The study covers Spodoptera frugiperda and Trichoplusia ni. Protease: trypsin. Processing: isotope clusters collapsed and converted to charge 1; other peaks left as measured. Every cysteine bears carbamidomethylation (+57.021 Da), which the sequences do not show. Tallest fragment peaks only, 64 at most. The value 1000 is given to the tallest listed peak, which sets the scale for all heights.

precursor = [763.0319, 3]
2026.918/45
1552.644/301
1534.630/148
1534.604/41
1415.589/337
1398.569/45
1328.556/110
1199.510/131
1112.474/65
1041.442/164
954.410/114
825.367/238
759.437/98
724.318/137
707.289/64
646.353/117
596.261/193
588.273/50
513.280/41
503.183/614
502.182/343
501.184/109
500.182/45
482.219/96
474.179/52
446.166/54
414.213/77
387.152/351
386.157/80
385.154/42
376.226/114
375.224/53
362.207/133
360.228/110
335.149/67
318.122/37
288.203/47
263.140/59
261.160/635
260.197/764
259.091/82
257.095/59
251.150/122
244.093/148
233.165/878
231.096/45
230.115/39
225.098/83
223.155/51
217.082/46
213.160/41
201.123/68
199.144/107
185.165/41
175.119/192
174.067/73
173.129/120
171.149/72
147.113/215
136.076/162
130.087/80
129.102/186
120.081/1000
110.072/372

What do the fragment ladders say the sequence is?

In neutral form, the 3+ precursor at m/z 763.0319 has a mass of 2286.074 Da.

y ladder, read from the C-terminal end, beginning with water plus a proton (19.018):
y1 175.119: +156.101 = R
y2 335.149: +160.030 = C(+57.02)
y3 482.219: +147.070 = F
y4 596.261: +114.042 = N
y5 724.318: +128.057 = Q
y6 825.367: +101.049 = T
y7 954.410: +129.043 = E
y8 1041.442: +87.032 = S
y9 1112.474: +71.032 = A
y10 1199.510: +87.036 = S
y11 1328.556: +129.046 = E
y12 1415.589: +87.033 = S
y13 1552.644: +137.055 = H
y 2026.918: +474.274 = a gap of unknown composition
MH+ - last y ion: 260.16 = a gap that fits F + L/I (order open)

b-ion ladder, read starting at the N-terminus, from a single proton (1.007):
b2 261.160: +260.153 = a gap that fits F + L/I (order open)
b3 360.228: +99.068 = V

Between the cleavages of b 360.228 and y 1552.644, by the precursor mass: 375.22 = a gap of unknown composition

These singly charged ions give only part of the sequence: [260.153 Da]V[375.22 Da]HSESASETQNFCR.

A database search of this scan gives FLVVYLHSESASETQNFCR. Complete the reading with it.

260.153 = FL (calculated 260.152)
375.22 = VYL (calculated 375.216)
Total: 2286.074 Da calculated, 2286.074 Da from the precursor.

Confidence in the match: 99%
Annotated peaks:
110.072  imm. H
120.081  imm. F
136.076  imm. Y
171.149  int(VV-CO)
175.119  y1
185.165  int(LV-CO)
199.144  int(VV)
213.160  int(LV)
217.082  int(SE)
223.155  int(LH-CO)
225.098  int(HS)
230.115  int(TQ)
231.096  int(ET)
233.165  a2
251.150  int(LH)
261.160  b2
263.140  int(VY)
318.122  y2-NH3
335.149  y2
360.228  b3
362.207  int(VVY)
376.226  int(VYL)
414.213  int(YLH)
482.219  y3
513.280  int(VYLH)
596.261  y4
707.289  y5-NH3
724.318  y5
825.367  y6
954.410  y7
1041.442  y8
1112.474  y9
1199.510  y10
1328.556  y11
1398.569  y12-NH3
1415.589  y12
1534.630  y13-H2O
1552.644  y13
2026.918  y17